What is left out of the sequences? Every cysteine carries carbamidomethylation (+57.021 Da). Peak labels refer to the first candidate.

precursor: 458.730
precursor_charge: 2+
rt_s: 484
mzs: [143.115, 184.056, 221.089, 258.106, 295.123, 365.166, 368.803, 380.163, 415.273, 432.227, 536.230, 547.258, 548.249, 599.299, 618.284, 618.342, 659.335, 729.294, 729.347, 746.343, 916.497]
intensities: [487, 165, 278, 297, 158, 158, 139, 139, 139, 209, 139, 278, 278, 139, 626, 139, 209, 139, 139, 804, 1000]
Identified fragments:
ion	m/z
y6-NH3++	365.166
y3	432.227
y4	547.258
y5	618.284
y6	746.343
First choice: AVQADQER - almost certain
Formula: C36H61N13O15
Explained intensity: 34%
Backbone bonds with an ion: 4 of 7
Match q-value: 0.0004
Protein match: Leucine-rich repeat-containing protein 59 (Lrrc59, Q922Q8)
Location: 150-157
Observed mass: 915.445 Da

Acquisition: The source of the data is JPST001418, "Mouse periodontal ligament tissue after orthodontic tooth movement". Species: Mus musculus. Experimental condition: strain: C57BL/6J; material: periodontal ligament, mesial side (compression); treatment: orthodontic tooth movement (Ni-Ti coil spring, 25 gf); time: 14 days. Proteins were digested with trypsin. The peptides were measured on TripleTOF 5600.